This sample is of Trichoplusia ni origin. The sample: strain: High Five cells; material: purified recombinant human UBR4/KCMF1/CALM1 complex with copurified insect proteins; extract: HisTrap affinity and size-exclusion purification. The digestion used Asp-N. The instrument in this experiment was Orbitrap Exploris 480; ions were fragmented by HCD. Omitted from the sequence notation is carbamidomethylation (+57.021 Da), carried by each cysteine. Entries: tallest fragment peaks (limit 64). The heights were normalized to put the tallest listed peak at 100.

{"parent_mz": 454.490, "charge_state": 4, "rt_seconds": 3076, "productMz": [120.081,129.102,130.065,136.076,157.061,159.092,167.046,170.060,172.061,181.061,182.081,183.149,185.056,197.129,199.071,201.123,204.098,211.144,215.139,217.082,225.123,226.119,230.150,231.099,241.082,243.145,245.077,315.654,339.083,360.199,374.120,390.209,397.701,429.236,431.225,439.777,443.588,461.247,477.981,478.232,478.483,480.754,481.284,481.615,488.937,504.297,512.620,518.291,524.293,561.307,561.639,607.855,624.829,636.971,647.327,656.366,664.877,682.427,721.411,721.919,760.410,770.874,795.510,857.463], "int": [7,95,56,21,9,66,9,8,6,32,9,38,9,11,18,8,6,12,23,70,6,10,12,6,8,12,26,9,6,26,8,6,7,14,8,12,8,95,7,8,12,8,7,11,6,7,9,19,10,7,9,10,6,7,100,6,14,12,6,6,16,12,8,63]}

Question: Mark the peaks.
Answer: {"y2": 204.10, "y3": 360.20, "y4": 461.25, "y5": 647.33, "y6": 760.41, "y7": 857.46, "y7^2": 429.24, "y10^2": 607.86, "y11^2": 664.88, "y11^3": 443.59, "y12^2": 721.41, "y12^3": 481.28, "y13^3": 524.29, "b2": 245.08, "b3": 374.12, "b10^3": 390.21, "y5-NH3^2": 315.65, "y11-NH3^2": 656.37, "a2": 217.08, "internal PI-CO": 183.15, "internal PI": 211.14, "internal KT": 230.15, "internal NK": 243.15, "imm(W)": 159.09, "y12^3 M+1": 481.62, "y12^2 M+1": 721.92}

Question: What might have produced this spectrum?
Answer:
1) DEELNKTKPIWTRNA, 0.99

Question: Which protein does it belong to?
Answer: Heat shock protein 83 (LOC113496266, A0A7E5VSK5), residues 278 to 292.

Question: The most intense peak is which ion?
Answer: The ion y5 gives the peak at m/z 647.327; it corresponds to the last 5 residues (WTRNA), charge 1+.